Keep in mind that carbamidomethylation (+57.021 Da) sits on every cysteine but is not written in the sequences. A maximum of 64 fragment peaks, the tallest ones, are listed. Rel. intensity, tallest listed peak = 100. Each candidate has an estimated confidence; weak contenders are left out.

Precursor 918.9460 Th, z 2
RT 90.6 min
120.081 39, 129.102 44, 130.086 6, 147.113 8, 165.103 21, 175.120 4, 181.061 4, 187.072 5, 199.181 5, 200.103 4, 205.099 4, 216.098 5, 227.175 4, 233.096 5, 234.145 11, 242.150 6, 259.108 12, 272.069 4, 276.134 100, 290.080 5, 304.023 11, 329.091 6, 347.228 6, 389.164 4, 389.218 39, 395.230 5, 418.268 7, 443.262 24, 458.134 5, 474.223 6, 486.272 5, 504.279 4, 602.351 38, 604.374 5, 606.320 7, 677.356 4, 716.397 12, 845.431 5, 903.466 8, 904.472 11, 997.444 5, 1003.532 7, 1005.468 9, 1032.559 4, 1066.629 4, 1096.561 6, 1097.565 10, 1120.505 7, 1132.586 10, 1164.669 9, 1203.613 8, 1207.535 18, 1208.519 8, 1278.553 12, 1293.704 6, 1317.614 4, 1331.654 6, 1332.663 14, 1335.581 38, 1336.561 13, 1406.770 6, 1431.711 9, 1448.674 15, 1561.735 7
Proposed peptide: FQLLGASDCENPSAISK (confidence 99%)
Elemental formula: C78H125N21O28S; Theoretical neutral mass: 1835.8724 Da; Explained intensity: 62%; Bonds covered: 14 of 16; Measured neutral mass: 1835.877 Da; Order not shown by the fragments: F1-Q2, P12-S13
Annotation: {"120.081": "immonium F", "129.102": "y1-18", "130.086": "y1-17", "147.113": "y1", "199.181": "LL-28 internal", "216.098": "GAS internal", "227.175": "LL internal", "234.145": "y2", "242.150": "QL internal", "259.108": "b2-17", "272.069": "CE-18 internal", "276.134": "b2", "290.080": "CE internal", "347.228": "y3", "389.218": "b3", "418.268": "y4", "602.351": "y6", "716.397": "y7", "845.431": "y8", "1005.468": "y9", "1120.505": "y10", "1207.535": "y11", "1278.553": "y12", "1335.581": "y13", "1448.674": "y14", "1561.735": "y15"}

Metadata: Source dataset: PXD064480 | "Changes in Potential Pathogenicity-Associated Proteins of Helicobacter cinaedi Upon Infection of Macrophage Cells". The sample comes from Helicobacter cinaedi CCUG 18818 = ATCC BAA-847. The digesting enzyme was trypsin. For these measurements the instrument was Q Exactive HF.